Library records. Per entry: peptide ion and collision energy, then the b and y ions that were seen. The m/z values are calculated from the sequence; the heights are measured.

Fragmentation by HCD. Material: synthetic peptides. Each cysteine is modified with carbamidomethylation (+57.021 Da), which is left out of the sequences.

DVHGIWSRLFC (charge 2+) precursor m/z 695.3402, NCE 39
179.048 31 y1
215.103 2 b2
326.117 17 y2
352.162 53 b3
409.183 43 b4
439.201 3 y3
476.243 6 b8(2+)
522.267 7 b5
532.785 1 b9(2+)
588.293 21 y9(2+)
595.302 5 y4
682.334 19 y5
868.413 48 y6
951.480 1 b8
981.497 24 y7
1038.519 100 y8
1175.578 8 y9

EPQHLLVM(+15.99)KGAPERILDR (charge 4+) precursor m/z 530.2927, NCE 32
175.119 23 y1
227.103 1 b2
290.146 1 y2
336.711 9 y5(2+)
385.560 5 y10(3+)
403.230 2 y3
434.571 24 y11(3+)
449.759 11 y7(2+)
467.594 15 y12(3+)
485.277 8 y8(2+)
505.289 14 y13(3+)
513.788 100 y9(2+)
516.314 3 y4
542.984 9 y14(3+)
577.836 39 y10(2+)
588.670 13 y15(3+)
605.304 1 b5
631.356 2 y16(3+)
651.353 15 y11(2+)
700.888 4 y12(2+)
718.388 1 b6
757.430 3 y13(2+)
813.972 1 y14(2+)
882.501 2 y15(2+)

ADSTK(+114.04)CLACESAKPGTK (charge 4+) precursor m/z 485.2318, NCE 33
147.113 14 y1
187.071 54 b2
248.160 5 y2
301.187 2 y6(2+)
305.182 5 y3
309.148 4 b5(2+)
344.703 9 y7(2+)
402.235 100 y4
409.224 6 y8(2+)
441.213 3 y12(3+)
481.224 5 b8(2+)
489.240 68 y9(2+)
521.925 13 y13(3+)
524.758 82 y10(2+)
530.330 21 y5
555.608 15 y14(3+)
581.300 33 y11(2+)
584.619 8 y15(3+)
597.938 3 b16(3+)
601.367 28 y6
617.289 13 b5
622.961 5 y16(3+)
661.316 47 y12(2+)
688.399 79 y7
777.320 14 b6
782.385 18 y13(2+)
817.441 66 y8
832.908 4 y14(2+)
961.441 3 b8
977.472 42 y9
1048.509 28 y10
1161.593 3 y11

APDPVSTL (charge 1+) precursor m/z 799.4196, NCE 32
132.102 1 y1
169.097 23 b2
233.150 5 y2
284.124 64 b3
320.182 16 y3
381.177 41 b4
419.250 3 y4
480.245 64 b5
516.303 100 y5
567.277 18 b6
631.330 4 y6
668.325 10 b7
728.383 12 y7

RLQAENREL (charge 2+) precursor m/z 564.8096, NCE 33
132.102 13 y1
270.192 11 b2
398.251 22 b3
417.246 5 y3
434.741 63 b7(2+)
469.288 13 b4
499.262 62 b8(2+)
531.289 90 y4
598.331 100 b5
660.331 9 y5
712.374 29 b6
731.368 20 y6
859.427 38 y7
972.511 41 y8

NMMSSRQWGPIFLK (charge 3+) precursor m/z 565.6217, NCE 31
147.113 9 y1
246.091 10 b2
260.197 6 y2
309.205 1 y5(2+)
377.131 4 b3
407.265 7 y3
616.351 10 y10(2+)
617.402 5 y5
659.867 60 y11(2+)
674.424 8 y6
725.387 100 y12(2+)
790.907 7 y13(2+)
860.503 4 y7

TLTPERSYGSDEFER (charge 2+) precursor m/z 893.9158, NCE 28
175.119 45 y1
215.139 23 b2
316.187 8 b3
451.230 33 y3
580.273 93 y4
623.278 60 y10(2+)
736.326 16 y12(2+)
806.860 8 b14(2+)
839.353 18 y7
1002.416 12 y8
1089.448 16 y9
1207.559 100 b11
1336.602 22 b12
1612.713 30 b14

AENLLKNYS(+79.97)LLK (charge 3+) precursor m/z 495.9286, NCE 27
147.113 50 y1
201.087 91 b2
260.197 16 y2
315.130 29 b3
373.281 11 y3
428.214 12 b4
473.244 17 y7(2+)
473.753 10 b8(2+)
529.786 29 y8(2+)
540.279 6 y4
541.298 7 b5
643.349 100 y10(2+)
707.871 28 y11(2+)
817.386 20 y6
945.481 14 y7
1058.565 10 y8

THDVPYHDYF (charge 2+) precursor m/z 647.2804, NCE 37
166.086 8 y1
239.114 100 b2
329.150 2 y2
354.141 72 b3
425.696 6 b7(2+)
453.209 33 b4
483.209 22 b8(2+)
550.262 7 b5
581.235 29 y4
596.757 1 y9(2+)
713.325 20 b6
744.299 3 y5
841.352 16 y6
940.420 4 y7
1055.447 2 y8

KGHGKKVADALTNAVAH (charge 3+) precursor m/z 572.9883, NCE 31
156.077 100 y1
186.124 7 b2
227.114 54 y2
306.659 3 y6(2+)
318.701 4 b6(2+)
323.183 12 b3
326.182 11 y3
368.235 12 b7(2+)
380.204 3 b4
397.219 11 y4
403.753 16 b8(2+)
461.267 24 b9(2+)
496.785 30 b10(2+)
508.299 7 b5
511.262 25 y5
553.327 43 b11(2+)
603.851 16 b12(2+)
605.333 3 y12(2+)
612.310 45 y6
636.394 5 b6
660.873 14 b13(2+)
696.391 37 b14(2+)
697.891 8 y14(2+)
725.394 13 y7
735.462 4 b7
745.926 17 b15(2+)
766.421 4 y15(2+)
781.444 17 b16(2+)
794.931 9 y16(2+)
796.431 13 y8
806.500 3 b8
911.458 9 y9
921.526 3 b9
982.495 7 y10
992.564 3 b10
1081.564 1 y11
1105.648 3 b11